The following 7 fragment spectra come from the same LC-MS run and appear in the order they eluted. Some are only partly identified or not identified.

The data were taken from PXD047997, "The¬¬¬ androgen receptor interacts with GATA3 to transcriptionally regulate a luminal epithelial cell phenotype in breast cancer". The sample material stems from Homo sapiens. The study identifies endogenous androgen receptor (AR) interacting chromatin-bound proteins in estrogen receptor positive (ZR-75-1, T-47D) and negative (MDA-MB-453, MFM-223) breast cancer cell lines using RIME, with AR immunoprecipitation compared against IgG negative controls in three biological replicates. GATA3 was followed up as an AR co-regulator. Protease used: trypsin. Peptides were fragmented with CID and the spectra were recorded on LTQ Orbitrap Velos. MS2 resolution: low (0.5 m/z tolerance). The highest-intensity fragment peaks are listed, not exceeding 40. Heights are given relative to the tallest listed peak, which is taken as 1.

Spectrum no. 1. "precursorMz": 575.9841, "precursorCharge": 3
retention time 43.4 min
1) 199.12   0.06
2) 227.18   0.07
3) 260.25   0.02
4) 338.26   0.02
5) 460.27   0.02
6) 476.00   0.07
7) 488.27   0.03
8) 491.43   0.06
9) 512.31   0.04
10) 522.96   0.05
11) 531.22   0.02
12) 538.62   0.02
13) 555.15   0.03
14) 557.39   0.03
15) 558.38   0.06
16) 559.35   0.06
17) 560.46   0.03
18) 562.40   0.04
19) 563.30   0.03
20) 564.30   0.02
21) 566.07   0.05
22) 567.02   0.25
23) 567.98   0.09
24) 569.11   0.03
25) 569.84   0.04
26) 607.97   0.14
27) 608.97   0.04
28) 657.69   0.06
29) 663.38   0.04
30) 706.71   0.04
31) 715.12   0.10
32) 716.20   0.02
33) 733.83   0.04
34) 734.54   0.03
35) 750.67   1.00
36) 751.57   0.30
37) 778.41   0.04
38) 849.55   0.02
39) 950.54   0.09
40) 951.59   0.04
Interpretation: LIADVAPSAIREN(deam)DIK, probability 40%
Marked peaks:
1) 199.12   0.06 a2
2) 227.18   0.07 b2
3) 260.25   0.02 y2
4) 338.26   0.02 unknown
5) 460.27   0.02 unknown
6) 476.00   0.07 unknown
7) 488.27   0.03 unknown
8) 491.43   0.06 unknown
9) 512.31   0.04 b5
10) 522.96   0.05 unknown
11) 531.22   0.02 unknown
12) 538.62   0.02 unknown
13) 555.15   0.03 unknown
14) 557.39   0.03 unknown
15) 558.38   0.06 unknown
16) 559.35   0.06 unknown
17) 560.46   0.03 unknown
18) 562.40   0.04 unknown
19) 563.30   0.03 unknown
20) 564.30   0.02 unknown
21) 566.07   0.05 unknown
22) 567.02   0.25 unknown
23) 567.98   0.09 unknown
24) 569.11   0.03 unknown
25) 569.84   0.04 unknown
26) 607.97   0.14 y11^2+
27) 608.97   0.04 unknown
28) 657.69   0.06 unknown
29) 663.38   0.04 unknown
30) 706.71   0.04 unknown
31) 715.12   0.10 y13^2+
32) 716.20   0.02 unknown
33) 733.83   0.04 b14^2+
34) 734.54   0.03 unknown
35) 750.67   1.00 y14^2+
36) 751.57   0.30 unknown
37) 778.41   0.04 unknown
38) 849.55   0.02 unknown
39) 950.54   0.09 unknown
40) 951.59   0.04 unknown

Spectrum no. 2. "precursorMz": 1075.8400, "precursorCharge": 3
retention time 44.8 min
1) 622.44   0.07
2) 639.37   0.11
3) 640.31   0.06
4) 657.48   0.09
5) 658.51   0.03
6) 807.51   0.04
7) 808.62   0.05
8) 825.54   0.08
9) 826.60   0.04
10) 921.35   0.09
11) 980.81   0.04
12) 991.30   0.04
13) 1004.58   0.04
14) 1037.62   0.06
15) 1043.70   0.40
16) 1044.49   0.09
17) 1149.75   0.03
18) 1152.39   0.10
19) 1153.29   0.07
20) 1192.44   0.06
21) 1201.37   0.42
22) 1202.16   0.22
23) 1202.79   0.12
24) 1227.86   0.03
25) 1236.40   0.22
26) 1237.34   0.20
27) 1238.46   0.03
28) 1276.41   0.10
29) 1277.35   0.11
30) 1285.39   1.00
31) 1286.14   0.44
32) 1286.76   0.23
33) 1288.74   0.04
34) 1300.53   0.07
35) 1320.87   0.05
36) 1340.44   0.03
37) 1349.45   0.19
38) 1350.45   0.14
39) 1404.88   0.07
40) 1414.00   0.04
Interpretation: TGQLEGAPAPGPAAS(ph)PQTLDHSGATATGGASELK, probability 75% or TGQLEGAPAPGPAASPQTLDHSGATATGGAS(ph)ELK, probability 5%
Marked peaks (first sequence):
1) 622.44   0.07 unknown
2) 639.37   0.11 b7-H2O
3) 640.31   0.06 unknown
4) 657.48   0.09 b7
5) 658.51   0.03 b7 iso1
6) 807.51   0.04 unknown
7) 808.62   0.05 unknown
8) 825.54   0.08 b9
9) 826.60   0.04 b9 iso1
10) 921.35   0.09 y19^2+
11) 980.81   0.04 y31^3+
12) 991.30   0.04 y21-H3PO4^2+
13) 1004.58   0.04 y20^2+
14) 1037.62   0.06 unknown
15) 1043.70   0.40 unknown
16) 1044.49   0.09 unknown
17) 1149.75   0.03 y13
18) 1152.39   0.10 y25-H3PO4^2+ or y24^2+
19) 1153.29   0.07 unknown
20) 1192.44   0.06 unknown
21) 1201.37   0.42 y25^2+
22) 1202.16   0.22 unknown
23) 1202.79   0.12 unknown
24) 1227.86   0.03 y26-H2O^2+
25) 1236.40   0.22 y27-H3PO4^2+ or y26^2+
26) 1237.34   0.20 unknown
27) 1238.46   0.03 unknown
28) 1276.41   0.10 y27-H2O^2+
29) 1277.35   0.11 unknown
30) 1285.39   1.00 y27^2+
31) 1286.14   0.44 unknown
32) 1286.76   0.23 y14
33) 1288.74   0.04 unknown
34) 1300.53   0.07 y29-H3PO4^2+
35) 1320.87   0.05 y28^2+
36) 1340.44   0.03 unknown
37) 1349.45   0.19 y29^2+
38) 1350.45   0.14 unknown
39) 1404.88   0.07 y30-H2O^2+
40) 1414.00   0.04 y30^2+

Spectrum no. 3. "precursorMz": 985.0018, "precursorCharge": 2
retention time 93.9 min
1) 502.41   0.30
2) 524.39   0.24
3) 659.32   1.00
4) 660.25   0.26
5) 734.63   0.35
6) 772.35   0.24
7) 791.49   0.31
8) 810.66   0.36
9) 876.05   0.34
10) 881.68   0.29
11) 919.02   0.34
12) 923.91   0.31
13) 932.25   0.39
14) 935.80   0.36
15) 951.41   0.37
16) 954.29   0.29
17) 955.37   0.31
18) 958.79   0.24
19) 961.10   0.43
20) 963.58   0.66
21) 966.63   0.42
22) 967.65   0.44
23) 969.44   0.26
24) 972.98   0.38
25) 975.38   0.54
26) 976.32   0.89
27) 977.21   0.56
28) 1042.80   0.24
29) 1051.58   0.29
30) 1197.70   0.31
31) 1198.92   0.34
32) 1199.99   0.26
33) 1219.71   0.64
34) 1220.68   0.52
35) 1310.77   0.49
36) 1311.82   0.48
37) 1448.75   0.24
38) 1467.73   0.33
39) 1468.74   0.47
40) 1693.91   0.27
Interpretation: no confident match

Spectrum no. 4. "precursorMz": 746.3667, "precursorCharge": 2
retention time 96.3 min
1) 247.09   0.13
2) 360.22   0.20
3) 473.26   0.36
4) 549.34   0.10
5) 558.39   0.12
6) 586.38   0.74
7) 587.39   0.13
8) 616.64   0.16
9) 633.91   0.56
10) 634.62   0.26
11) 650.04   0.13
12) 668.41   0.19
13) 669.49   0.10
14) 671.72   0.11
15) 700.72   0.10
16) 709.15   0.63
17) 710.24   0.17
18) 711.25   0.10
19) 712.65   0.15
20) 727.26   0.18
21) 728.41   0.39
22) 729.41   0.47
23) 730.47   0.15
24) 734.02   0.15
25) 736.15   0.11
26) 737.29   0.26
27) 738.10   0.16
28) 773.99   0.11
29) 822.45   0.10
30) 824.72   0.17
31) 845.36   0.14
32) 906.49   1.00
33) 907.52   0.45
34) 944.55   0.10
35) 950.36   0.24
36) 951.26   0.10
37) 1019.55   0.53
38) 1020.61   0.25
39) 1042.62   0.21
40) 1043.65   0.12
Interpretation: DMIILPEMVGSMVG, probability 85%
Marked peaks:
1) 247.09   0.13 b2
2) 360.22   0.20 b3
3) 473.26   0.36 b4
4) 549.34   0.10 y6
5) 558.39   0.12 a5
6) 586.38   0.74 b5
7) 587.39   0.13 b5 iso1
8) 616.64   0.16 unknown
9) 633.91   0.56 unknown
10) 634.62   0.26 unknown
11) 650.04   0.13 unknown
12) 668.41   0.19 unknown
13) 669.49   0.10 unknown
14) 671.72   0.11 unknown
15) 700.72   0.10 unknown
16) 709.15   0.63 unknown
17) 710.24   0.17 unknown
18) 711.25   0.10 unknown
19) 712.65   0.15 unknown
20) 727.26   0.18 unknown
21) 728.41   0.39 unknown
22) 729.41   0.47 unknown
23) 730.47   0.15 unknown
24) 734.02   0.15 unknown
25) 736.15   0.11 unknown
26) 737.29   0.26 precursor-H2O^2+
27) 738.10   0.16 unknown
28) 773.99   0.11 unknown
29) 822.45   0.10 unknown
30) 824.72   0.17 unknown
31) 845.36   0.14 unknown
32) 906.49   1.00 y9
33) 907.52   0.45 y9 iso1
34) 944.55   0.10 unknown
35) 950.36   0.24 unknown
36) 951.26   0.10 unknown
37) 1019.55   0.53 y10
38) 1020.61   0.25 y10 iso1
39) 1042.62   0.21 b9
40) 1043.65   0.12 b9 iso1

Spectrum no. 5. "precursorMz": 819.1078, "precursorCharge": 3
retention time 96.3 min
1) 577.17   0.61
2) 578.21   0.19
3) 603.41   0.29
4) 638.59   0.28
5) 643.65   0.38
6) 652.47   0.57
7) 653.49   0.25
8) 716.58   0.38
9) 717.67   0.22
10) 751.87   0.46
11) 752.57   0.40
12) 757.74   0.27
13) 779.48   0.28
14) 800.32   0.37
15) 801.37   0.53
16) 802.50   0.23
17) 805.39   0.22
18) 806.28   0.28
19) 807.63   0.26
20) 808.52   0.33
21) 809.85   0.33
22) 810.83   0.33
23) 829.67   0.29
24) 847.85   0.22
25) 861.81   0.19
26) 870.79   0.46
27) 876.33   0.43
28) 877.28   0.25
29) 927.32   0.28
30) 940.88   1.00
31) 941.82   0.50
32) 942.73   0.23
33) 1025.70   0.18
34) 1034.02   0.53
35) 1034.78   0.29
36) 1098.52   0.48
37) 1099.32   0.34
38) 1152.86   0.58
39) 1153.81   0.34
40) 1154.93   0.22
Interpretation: none found

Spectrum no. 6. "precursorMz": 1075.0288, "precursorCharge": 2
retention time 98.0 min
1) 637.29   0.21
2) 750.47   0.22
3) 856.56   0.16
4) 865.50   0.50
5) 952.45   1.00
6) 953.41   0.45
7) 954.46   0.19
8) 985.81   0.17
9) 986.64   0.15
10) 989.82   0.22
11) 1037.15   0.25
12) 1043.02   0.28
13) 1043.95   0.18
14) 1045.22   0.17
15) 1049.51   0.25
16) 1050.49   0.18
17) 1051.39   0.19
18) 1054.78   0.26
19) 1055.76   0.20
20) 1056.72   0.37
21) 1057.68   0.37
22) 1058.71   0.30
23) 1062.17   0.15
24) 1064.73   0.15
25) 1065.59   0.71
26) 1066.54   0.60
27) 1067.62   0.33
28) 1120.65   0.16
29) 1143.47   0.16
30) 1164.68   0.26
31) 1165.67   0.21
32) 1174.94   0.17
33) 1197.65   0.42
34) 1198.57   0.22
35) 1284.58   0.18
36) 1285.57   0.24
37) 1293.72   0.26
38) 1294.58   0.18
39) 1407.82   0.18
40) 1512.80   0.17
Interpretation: GQTVEDLLEVLSDIDEMSR, probability 90%
Marked peaks:
1) 637.29   0.21 y5
2) 750.47   0.22 y6
3) 856.56   0.16 b8
4) 865.50   0.50 y7
5) 952.45   1.00 y8
6) 953.41   0.45 y8 iso1
7) 954.46   0.19 unknown
8) 985.81   0.17 unknown
9) 986.64   0.15 unknown
10) 989.82   0.22 unknown
11) 1037.15   0.25 unknown
12) 1043.02   0.28 unknown
13) 1043.95   0.18 unknown
14) 1045.22   0.17 unknown
15) 1049.51   0.25 unknown
16) 1050.49   0.18 unknown
17) 1051.39   0.19 unknown
18) 1054.78   0.26 unknown
19) 1055.76   0.20 unknown
20) 1056.72   0.37 unknown
21) 1057.68   0.37 unknown
22) 1058.71   0.30 unknown
23) 1062.17   0.15 unknown
24) 1064.73   0.15 unknown
25) 1065.59   0.71 y9
26) 1066.54   0.60 unknown
27) 1067.62   0.33 unknown
28) 1120.65   0.16 unknown
29) 1143.47   0.16 unknown
30) 1164.68   0.26 y10
31) 1165.67   0.21 y10 iso1
32) 1174.94   0.17 unknown
33) 1197.65   0.42 b11
34) 1198.57   0.22 b11 iso1
35) 1284.58   0.18 unknown
36) 1285.57   0.24 unknown
37) 1293.72   0.26 y11
38) 1294.58   0.18 y11 iso1
39) 1407.82   0.18 unknown
40) 1512.80   0.17 b14

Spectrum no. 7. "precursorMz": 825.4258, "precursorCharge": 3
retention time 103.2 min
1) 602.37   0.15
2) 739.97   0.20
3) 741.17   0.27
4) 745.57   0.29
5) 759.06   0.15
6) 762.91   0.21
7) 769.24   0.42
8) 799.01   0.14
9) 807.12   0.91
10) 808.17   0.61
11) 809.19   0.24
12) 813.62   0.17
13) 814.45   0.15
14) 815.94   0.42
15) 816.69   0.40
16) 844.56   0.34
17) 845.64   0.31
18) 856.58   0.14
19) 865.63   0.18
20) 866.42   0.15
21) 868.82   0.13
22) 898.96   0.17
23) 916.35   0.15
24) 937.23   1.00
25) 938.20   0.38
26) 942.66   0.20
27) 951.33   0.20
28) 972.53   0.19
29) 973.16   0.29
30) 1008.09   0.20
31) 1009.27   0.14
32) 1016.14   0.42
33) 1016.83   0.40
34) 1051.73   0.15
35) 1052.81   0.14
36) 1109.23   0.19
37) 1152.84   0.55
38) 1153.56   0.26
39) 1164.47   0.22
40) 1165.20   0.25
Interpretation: AVSDASAGDYGSAIETLVTAISLIK with a sodium ion in place of a proton (+21.982 Da); the site is not settled, probability 40%
Marked peaks:
1) 602.37   0.15 b7
2) 739.97   0.20 unknown
3) 741.17   0.27 y14^2+
4) 745.57   0.29 y7
5) 759.06   0.15 unknown
6) 762.91   0.21 unknown
7) 769.24   0.42 y15^2+
8) 799.01   0.14 unknown
9) 807.12   0.91 b17-H2O^2+
10) 808.17   0.61 unknown
11) 809.19   0.24 unknown
12) 813.62   0.17 unknown
13) 814.45   0.15 unknown
14) 815.94   0.42 b17^2+
15) 816.69   0.40 unknown
16) 844.56   0.34 y8
17) 845.64   0.31 unknown
18) 856.58   0.14 b18-H2O^2+
19) 865.63   0.18 b18^2+
20) 866.42   0.15 unknown
21) 868.82   0.13 unknown
22) 898.96   0.17 unknown
23) 916.35   0.15 b19^2+
24) 937.23   1.00 y18^2+
25) 938.20   0.38 unknown
26) 942.66   0.20 b20-H2O^2+
27) 951.33   0.20 b20^2+
28) 972.53   0.19 y19^2+
29) 973.16   0.29 unknown
30) 1008.09   0.20 b21^2+
31) 1009.27   0.14 unknown
32) 1016.14   0.42 y20^2+
33) 1016.83   0.40 unknown
34) 1051.73   0.15 y21^2+ or b22^2+
35) 1052.81   0.14 unknown
36) 1109.23   0.19 y22^2+
37) 1152.84   0.55 y23^2+
38) 1153.56   0.26 unknown
39) 1164.47   0.22 unknown
40) 1165.20   0.25 unknown